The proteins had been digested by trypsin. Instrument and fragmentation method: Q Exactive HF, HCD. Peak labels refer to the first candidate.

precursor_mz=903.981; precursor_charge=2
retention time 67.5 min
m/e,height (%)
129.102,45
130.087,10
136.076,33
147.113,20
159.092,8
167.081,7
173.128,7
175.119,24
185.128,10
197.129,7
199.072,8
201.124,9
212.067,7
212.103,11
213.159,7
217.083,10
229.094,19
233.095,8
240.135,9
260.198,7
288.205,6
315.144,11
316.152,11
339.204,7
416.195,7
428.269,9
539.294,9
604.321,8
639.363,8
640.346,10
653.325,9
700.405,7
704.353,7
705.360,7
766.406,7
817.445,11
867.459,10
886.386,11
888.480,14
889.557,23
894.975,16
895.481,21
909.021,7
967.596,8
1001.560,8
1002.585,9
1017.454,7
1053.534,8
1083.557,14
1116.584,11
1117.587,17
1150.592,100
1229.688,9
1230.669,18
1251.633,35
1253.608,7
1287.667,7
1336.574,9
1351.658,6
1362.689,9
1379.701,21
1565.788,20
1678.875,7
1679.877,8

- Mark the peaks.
  y1 175.119; y5 653.325; y6 766.406; y7 867.459; y8 1053.534; y9 1150.592; y10 1251.633; y11 1379.701; y12 1565.788; y13 1678.875; b3 428.269; y11-NH3 1362.689; b4-NH3 539.294; b5-H2O 639.363; b5-NH3 640.346; precursor-H2O++ 894.975; precursor-NH3++ 895.481; int(SL-CO) 173.128; int(SL) 201.124; int(WQ) 315.144; int(SLD) 316.152; int(WQT) 416.195; immonium Y 136.076; immonium W 159.092; y13 13C 1679.877

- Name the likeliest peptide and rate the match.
  KLWQTPWTLYSLDR
Match confidence: very strong